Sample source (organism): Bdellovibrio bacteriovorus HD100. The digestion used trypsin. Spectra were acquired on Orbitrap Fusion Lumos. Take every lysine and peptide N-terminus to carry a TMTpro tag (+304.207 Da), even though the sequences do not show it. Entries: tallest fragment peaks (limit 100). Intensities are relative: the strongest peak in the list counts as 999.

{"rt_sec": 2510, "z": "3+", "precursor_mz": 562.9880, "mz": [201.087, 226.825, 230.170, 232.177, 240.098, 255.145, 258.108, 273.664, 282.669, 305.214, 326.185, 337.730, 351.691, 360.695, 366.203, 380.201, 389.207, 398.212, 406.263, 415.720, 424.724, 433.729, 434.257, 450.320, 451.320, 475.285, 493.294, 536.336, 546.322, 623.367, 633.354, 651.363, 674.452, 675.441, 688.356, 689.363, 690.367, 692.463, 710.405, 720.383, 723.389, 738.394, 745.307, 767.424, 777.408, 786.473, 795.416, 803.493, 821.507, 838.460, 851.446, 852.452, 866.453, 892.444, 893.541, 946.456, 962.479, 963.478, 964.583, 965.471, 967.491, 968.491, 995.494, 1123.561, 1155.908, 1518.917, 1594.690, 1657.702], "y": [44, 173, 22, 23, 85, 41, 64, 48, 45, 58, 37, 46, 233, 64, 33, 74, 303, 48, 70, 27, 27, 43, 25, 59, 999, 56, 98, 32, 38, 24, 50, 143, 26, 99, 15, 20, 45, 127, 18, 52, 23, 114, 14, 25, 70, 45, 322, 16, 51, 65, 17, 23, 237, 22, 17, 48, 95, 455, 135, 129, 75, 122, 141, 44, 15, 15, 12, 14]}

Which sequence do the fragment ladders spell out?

Precursor: m/z 562.9880; charge: 3+; neutral mass: 1685.942 Da.

Starting from water plus a proton (19.018), the y series reads from the C-terminus:
y1 451.320: +432.302 = K(+304.21)
y3 692.463: +241.143 = a gap that fits L/I + Q (order open)
y4 821.507: +129.044 = E
Interval from the last y ion to the full peptide (MH+): 865.44 = an unread stretch

b series, read from the N-terminus, starting from a proton (1.007):
b1 406.263: +405.256 = T with the terminal +304.21
b2 493.294: +87.031 = S
b4 651.363: +158.069 = a gap that fits A + S, or G + T (order open)
b5 738.394: +87.031 = S
b6 795.416: +57.022 = G
b7 866.453: +71.037 = A
b8 995.494: +129.041 = E
b9 1123.561: +128.067 = Q
From the last b ion to the whole peptide (MH+, less water): 545.38 = a gap that fits K(+304.21) + L/I (order open)

Between the cleavages of b 1123.561 and y 451.320, by the precursor mass: 113.08 = L/I

Together the steps give TS[158.069 Da]SGAEQLK, with each open stretch written as its mass. Each L may be isoleucine.

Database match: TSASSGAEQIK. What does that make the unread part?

The gap of 158.069 is AS, calculated 158.069.
The whole peptide comes to 1685.945 Da, against 1685.942 measured.

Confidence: 0.99
Peak annotations: 201.087: int(AE) | 240.098: int(EQ-H2O) | 258.108: int(EQ) | 305.214: whole tag | 406.263: b(1)+ | 451.320: y(1)+ | 475.285: y(6)++ | 493.294: b(2)+ | 536.336: a(3)+ | 546.322: b(3)-H2O+ | 623.367: a(4)+ | 633.354: b(4)-H2O+ | 651.363: b(4)+ | 674.452: y(3)-H2O+ | 675.441: y(3)-NH3+ | 692.463: y(3)+ | 710.405: a(5)+ | 720.383: b(5)-H2O+ | 738.394: b(5)+ | 767.424: a(6)+ | 777.408: b(6)-H2O+ | 795.416: b(6)+ | 803.493: y(4)-H2O+ | 821.507: y(4)+ | 838.460: a(7)+ | 866.453: b(7)+ | 995.494: b(8)+ | 1123.561: b(9)+